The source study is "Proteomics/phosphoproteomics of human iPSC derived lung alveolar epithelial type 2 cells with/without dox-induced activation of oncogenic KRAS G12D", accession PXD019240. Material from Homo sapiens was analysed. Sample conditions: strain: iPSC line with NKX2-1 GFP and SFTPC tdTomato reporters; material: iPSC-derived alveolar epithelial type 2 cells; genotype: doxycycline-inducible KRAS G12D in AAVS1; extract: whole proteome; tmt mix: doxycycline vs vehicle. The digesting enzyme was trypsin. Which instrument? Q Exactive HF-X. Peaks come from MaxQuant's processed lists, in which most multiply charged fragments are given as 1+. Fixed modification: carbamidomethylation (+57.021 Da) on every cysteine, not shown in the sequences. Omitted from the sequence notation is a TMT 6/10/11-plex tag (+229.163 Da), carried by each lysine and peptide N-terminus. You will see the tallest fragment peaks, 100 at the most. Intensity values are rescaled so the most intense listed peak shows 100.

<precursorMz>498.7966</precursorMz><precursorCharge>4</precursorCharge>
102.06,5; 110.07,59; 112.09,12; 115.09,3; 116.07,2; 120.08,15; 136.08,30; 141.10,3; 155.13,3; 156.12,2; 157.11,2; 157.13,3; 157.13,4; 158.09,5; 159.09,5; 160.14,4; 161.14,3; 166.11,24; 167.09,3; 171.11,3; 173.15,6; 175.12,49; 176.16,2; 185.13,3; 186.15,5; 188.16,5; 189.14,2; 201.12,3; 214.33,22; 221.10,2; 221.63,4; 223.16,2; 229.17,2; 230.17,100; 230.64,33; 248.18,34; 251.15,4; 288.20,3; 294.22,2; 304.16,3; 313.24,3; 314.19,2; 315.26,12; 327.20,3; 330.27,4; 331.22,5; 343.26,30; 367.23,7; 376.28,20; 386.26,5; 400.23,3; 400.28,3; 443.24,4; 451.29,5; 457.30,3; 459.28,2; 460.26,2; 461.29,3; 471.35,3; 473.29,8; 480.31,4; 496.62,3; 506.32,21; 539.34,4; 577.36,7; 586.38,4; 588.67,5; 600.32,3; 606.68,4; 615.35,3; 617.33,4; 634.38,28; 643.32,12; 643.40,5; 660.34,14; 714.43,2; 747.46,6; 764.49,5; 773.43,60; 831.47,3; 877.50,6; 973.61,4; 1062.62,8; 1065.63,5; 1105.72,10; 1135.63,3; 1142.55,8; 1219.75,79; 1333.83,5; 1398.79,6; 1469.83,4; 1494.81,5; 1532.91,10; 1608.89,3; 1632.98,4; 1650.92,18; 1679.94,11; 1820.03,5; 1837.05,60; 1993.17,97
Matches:
1) LYAGLKDLAEERR	high
Error: +0.2 ppm; Intensity explained: 50%; Protein match: Spectrin beta chain, non-erythrocytic 1 (SPTBN1, Q01082); Location: 1679-1691; Precursor neutral mass: 1991.157 Da
Fragment matches: 175.12 is y1, 331.22 is y2, 166.11 is y2^2, 460.26 is y3, 230.64 is y3^2, 660.34 is y5, 773.43 is y6, 343.26 is b1, 506.32 is b2, 577.36 is b3, 634.38 is b4, 747.46 is b5, 1219.75 is b7, 1532.91 is b10, 157.11 is y1-H2O, 158.09 is y1-NH3, 314.19 is y2-NH3, 443.24 is y3-NH3, 221.63 is y3-H2O^2, 643.32 is y5-NH3, 1398.79 is y10-NH3, 1469.83 is y11-NH3, 315.26 is a1, 586.38 is internal LKD, 643.40 is internal GLKD, 102.06 is imm(E), 112.09 is imm(R-NH3), 136.08 is imm(Y), 230.17 is tag ion